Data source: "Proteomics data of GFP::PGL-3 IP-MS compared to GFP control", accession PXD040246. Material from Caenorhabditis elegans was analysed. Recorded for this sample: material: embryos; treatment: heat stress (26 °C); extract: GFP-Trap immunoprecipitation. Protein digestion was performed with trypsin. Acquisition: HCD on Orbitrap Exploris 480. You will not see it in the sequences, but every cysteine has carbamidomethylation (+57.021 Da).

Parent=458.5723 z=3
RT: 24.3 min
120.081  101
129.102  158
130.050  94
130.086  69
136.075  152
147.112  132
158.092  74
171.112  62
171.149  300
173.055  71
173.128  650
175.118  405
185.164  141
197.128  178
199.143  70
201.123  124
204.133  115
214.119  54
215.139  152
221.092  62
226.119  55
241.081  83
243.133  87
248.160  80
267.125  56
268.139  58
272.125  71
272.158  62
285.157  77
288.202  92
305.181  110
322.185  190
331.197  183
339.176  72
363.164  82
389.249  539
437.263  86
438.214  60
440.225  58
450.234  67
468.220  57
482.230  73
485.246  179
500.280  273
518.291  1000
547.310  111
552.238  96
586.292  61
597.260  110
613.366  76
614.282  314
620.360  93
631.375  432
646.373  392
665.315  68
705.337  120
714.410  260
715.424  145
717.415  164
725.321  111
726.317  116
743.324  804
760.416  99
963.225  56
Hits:
1) QRAEEELETLR, probability 0.99
Calculated mass: 1372.6947 Da
Precursor error: +0.3 ppm
Explained intensity: 50%
Cleavages seen: 7 of 10
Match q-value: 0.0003
Stretches of unproven order: Q1-E4
Annotation:
120.081  101 unassigned
129.102  158 unassigned
130.050  94 unassigned
130.086  69 unassigned
136.075  152 unassigned
147.112  132 unassigned
158.092  74 y1-NH3
171.112  62 unassigned
171.149  300 unassigned
173.055  71 unassigned
173.128  650 unassigned
175.118  405 y1
185.164  141 unassigned
197.128  178 internal TL-H2O
199.143  70 unassigned
201.123  124 unassigned
204.133  115 unassigned
214.119  54 unassigned
215.139  152 internal TL
221.092  62 unassigned
226.119  55 unassigned
241.081  83 unassigned
243.133  87 internal EL
248.160  80 unassigned
267.125  56 unassigned
268.139  58 b2-NH3
272.125  71 unassigned
272.158  62 unassigned
285.157  77 unassigned
288.202  92 y2
305.181  110 unassigned
322.185  190 unassigned
331.197  183 unassigned
339.176  72 b3-NH3
363.164  82 b6-H2O(2+)
389.249  539 y3
437.263  86 unassigned
438.214  60 unassigned
440.225  58 unassigned
450.234  67 unassigned
468.220  57 b4-NH3
482.230  73 unassigned
485.246  179 b4
500.280  273 y4-H2O
518.291  1000 y4
547.310  111 unassigned
552.238  96 unassigned
586.292  61 a5
597.260  110 b5-NH3
613.366  76 y5-H2O
614.282  314 b5
620.360  93 unassigned
631.375  432 y5
646.373  392 unassigned
665.315  68 unassigned
705.337  120 unassigned
714.410  260 unassigned
715.424  145 unassigned
717.415  164 unassigned
725.321  111 b6-H2O
726.317  116 unassigned
743.324  804 b6
760.416  99 y6
963.225  56 unassigned